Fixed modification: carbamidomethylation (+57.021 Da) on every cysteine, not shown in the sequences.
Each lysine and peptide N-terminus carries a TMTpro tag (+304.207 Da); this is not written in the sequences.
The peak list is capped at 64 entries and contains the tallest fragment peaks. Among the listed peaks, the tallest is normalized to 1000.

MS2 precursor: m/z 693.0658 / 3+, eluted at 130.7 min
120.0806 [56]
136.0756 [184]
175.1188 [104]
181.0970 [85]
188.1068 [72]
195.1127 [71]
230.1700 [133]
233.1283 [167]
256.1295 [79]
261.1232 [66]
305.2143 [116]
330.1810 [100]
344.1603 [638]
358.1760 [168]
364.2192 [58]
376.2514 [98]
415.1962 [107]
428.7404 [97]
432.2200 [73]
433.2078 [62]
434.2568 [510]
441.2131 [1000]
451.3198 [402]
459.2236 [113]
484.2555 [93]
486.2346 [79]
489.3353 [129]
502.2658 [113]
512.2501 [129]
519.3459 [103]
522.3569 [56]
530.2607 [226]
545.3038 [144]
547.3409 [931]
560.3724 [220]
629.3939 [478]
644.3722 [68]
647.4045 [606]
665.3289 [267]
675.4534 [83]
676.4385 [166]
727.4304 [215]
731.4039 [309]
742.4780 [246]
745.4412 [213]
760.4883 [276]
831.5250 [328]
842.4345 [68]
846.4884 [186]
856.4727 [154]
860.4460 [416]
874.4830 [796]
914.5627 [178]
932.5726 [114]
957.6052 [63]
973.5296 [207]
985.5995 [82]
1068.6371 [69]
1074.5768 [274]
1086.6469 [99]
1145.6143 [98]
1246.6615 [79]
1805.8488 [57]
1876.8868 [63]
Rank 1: ALASLATATLESVIQER, probability 0.99
Neutral mass: 2076.176 Da | Stretches of unproven order: Q15-E16
Peaks accounted for:
120.0806 [56] (n/a)
136.0756 [184] (n/a)
175.1188 [104] (y1)
181.0970 [85] (n/a)
188.1068 [72] (n/a)
195.1127 [71] (n/a)
230.1700 [133] (n/a)
233.1283 [167] (n/a)
256.1295 [79] (n/a)
261.1232 [66] (n/a)
305.2143 [116] (intact tag)
330.1810 [100] (n/a)
344.1603 [638] (n/a)
358.1760 [168] (n/a)
364.2192 [58] (n/a)
376.2514 [98] (b1)
415.1962 [107] (y3-NH3)
428.7404 [97] (n/a)
432.2200 [73] (y3)
433.2078 [62] (n/a)
434.2568 [510] (n/a)
441.2131 [1000] (n/a)
451.3198 [402] (n/a)
459.2236 [113] (n/a)
484.2555 [93] (n/a)
486.2346 [79] (n/a)
489.3353 [129] (b2)
502.2658 [113] (n/a)
512.2501 [129] (n/a)
519.3459 [103] (n/a)
522.3569 [56] (n/a)
530.2607 [226] (n/a)
545.3038 [144] (y4)
547.3409 [931] (n/a)
560.3724 [220] (b3)
629.3939 [478] (b4-H2O)
644.3722 [68] (y5)
647.4045 [606] (b4)
665.3289 [267] (n/a)
675.4534 [83] (n/a)
676.4385 [166] (n/a)
727.4304 [215] (n/a)
731.4039 [309] (y6)
742.4780 [246] (b5-H2O)
745.4412 [213] (n/a)
760.4883 [276] (b5)
831.5250 [328] (b6)
842.4345 [68] (y7-H2O)
846.4884 [186] (n/a)
856.4727 [154] (n/a)
860.4460 [416] (y7)
874.4830 [796] (n/a)
914.5627 [178] (b7-H2O)
932.5726 [114] (b7)
957.6052 [63] (n/a)
973.5296 [207] (y8)
985.5995 [82] (b8-H2O)
1068.6371 [69] (n/a)
1074.5768 [274] (y9)
1086.6469 [99] (b9-H2O)
1145.6143 [98] (y10)
1246.6615 [79] (y11)
1805.8488 [57] (n/a)
1876.8868 [63] (n/a)

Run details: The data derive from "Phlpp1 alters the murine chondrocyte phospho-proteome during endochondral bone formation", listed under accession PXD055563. The specimen is from Mus musculus. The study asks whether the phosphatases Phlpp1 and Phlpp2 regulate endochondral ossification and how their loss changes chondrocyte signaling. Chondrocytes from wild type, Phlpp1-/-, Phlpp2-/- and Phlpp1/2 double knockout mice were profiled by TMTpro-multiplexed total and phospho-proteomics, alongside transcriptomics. Conditions of this sample: material: chondrocytes; extract: total protein (unenriched); fraction: 06. The protease used was trypsin. Instrument used: Orbitrap Fusion Lumos.